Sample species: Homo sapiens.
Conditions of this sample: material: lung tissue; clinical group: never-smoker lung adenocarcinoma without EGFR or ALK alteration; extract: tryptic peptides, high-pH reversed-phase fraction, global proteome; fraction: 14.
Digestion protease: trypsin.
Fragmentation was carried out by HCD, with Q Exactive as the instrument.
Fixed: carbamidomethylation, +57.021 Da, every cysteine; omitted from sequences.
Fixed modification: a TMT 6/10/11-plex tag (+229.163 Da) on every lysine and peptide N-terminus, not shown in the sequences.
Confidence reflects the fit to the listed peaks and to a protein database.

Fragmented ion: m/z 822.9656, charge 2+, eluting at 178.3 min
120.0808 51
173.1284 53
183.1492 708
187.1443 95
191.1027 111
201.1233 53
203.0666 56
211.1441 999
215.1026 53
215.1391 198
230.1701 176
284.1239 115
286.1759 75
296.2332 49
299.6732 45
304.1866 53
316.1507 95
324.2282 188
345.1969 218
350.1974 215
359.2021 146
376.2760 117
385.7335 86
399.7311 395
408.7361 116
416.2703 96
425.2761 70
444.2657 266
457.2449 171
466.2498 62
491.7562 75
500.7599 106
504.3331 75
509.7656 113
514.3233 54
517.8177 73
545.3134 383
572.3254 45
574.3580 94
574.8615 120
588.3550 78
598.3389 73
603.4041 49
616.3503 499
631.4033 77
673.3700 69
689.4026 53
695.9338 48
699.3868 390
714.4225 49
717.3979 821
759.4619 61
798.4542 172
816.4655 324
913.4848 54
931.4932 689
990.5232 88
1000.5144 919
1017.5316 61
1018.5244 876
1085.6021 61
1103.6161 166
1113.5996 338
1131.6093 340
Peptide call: DVTATVDSLPLITA (99%)
Molecular formula: C70[13C]4H126N15[15N]O25
Intensity explained: 78%
Bonds covered: 11 of 13
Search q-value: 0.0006
Taxon: Homo sapiens
Neutral mass: 1643.917 Da
Interpreted peaks:
173.1284: int. VT-CO
183.1492: int. LP-CO
187.1443: int. IT-CO
191.1027: y2
201.1233: int. VT
203.0666: int. DS
211.1441: int. LP
215.1026: int. VD
215.1391: int. IT
230.1701: whole tag
286.1759: y3-H2O
304.1866: y3
316.1507: int. TVD
324.2282: int. LPL
345.1969: b1
416.2703: a2
425.2761: int. PLIT
444.2657: b2
514.3233: y5
545.3134: b3
588.3550: a4
598.3389: b4-H2O
616.3503: b4
689.4026: a5
699.3868: b5-H2O
717.3979: b5
798.4542: b6-H2O
816.4655: b6
913.4848: b7-H2O
931.4932: b7
1000.5144: b8-H2O
1018.5244: b8
1103.6161: a9
1113.5996: b9-H2O
1131.6093: b9